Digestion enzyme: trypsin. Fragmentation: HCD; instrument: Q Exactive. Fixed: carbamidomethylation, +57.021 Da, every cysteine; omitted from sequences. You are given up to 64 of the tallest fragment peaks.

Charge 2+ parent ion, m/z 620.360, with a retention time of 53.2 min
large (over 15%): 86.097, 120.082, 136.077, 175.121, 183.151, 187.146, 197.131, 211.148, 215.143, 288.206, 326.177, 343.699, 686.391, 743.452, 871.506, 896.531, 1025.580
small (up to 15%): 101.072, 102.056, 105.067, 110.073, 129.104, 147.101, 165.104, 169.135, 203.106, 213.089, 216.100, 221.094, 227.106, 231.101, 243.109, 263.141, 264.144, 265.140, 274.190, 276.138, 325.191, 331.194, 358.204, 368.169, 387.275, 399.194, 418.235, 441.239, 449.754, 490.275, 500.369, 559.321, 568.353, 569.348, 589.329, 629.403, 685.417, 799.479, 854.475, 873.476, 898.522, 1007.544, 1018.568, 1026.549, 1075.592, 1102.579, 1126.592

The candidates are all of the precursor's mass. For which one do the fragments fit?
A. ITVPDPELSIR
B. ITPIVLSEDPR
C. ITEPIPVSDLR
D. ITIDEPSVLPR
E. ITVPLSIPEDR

Choice C, ITEPIPVSDLR. Totals of matched b and y ions: 5 for A, 4 for B, 9 for C, 4 for D and 4 for E.

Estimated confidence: very high
Labelled peaks:
| m/z | ion |
|---|---|
| 175.121 | y1 |
| 288.206 | y2 |
| 686.391 | y6 |
| 343.699 | y6^2 |
| 799.479 | y7 |
| 896.531 | y8 |
| 1025.580 | y9 |
| 215.143 | b2 |
| 441.239 | b4 |
| 197.131 | b2-18 |
| 326.177 | b3-18 |
| 187.146 | a2 |
| 183.151 | int. PI-28 |
| 203.106 | int. TE-28 |
| 211.148 | int. PI |
| 213.089 | int. TE-18 |
| 227.106 | int. EP |
| 231.101 | int. TE |
| 399.194 | int. PVSD |
| 86.097 | imm(L/I) |
| 102.056 | imm(E) |